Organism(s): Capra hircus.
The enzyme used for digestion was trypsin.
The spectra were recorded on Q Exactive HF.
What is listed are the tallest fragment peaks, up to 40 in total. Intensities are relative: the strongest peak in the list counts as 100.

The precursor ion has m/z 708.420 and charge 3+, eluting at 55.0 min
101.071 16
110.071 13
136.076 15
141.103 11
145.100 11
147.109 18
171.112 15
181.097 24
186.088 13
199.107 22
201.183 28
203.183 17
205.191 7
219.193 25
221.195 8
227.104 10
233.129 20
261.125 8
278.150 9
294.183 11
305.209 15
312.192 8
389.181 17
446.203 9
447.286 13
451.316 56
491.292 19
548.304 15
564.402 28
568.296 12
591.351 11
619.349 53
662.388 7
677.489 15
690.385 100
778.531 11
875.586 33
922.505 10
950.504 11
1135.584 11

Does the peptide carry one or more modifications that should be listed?
Yes - an iTRAQ 8-plex tag on the N-terminus and an iTRAQ 8-plex tag on K14.

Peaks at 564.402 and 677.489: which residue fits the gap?
The distance between the peaks is 113.087, which fits the residue mass of leucine or isoleucine (L/I), 113.084.

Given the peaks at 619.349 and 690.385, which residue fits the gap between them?
Measured gap 71.036 versus residue mass 71.037: a match to alanine (A).

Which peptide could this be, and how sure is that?
[+304.2054]-WGAAPYQGLPTLLK[+304.2054], 99%

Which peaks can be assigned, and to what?
101.071 -> imm Q, 136.076 -> imm Y, 171.112 -> int GL, 181.097 -> int PT-H2O, 186.088 -> int QG, 199.107 -> int PT, 233.129 -> int PY-CO, 261.125 -> int PY, 294.183 -> int LPT-H2O, 312.192 -> int LPT, 389.181 -> int PYQ, 446.203 -> int PYQG, 451.316 -> y1+, 491.292 -> b1+, 564.402 -> y2+, 591.351 -> a3+, 619.349 -> b3+, 662.388 -> a4+, 677.489 -> y3+, 690.385 -> b4+, 778.531 -> y4+, 875.586 -> y5+, 922.505 -> a6+, 950.504 -> b6+, 1135.584 -> b8+

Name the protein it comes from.
Peptidoglycan recognition protein 1 (A0A8C2NQV9), residues 450 to 463; the same sequence is also encoded elsewhere (other genes: 1).

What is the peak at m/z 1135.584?
The signal at m/z 1135.584 is annotated b8+: the first 8 residues (WGAAPYQG), charge 1+.

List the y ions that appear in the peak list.
y1, y2, y3, y4 and y5.

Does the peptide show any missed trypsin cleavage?
None were missed.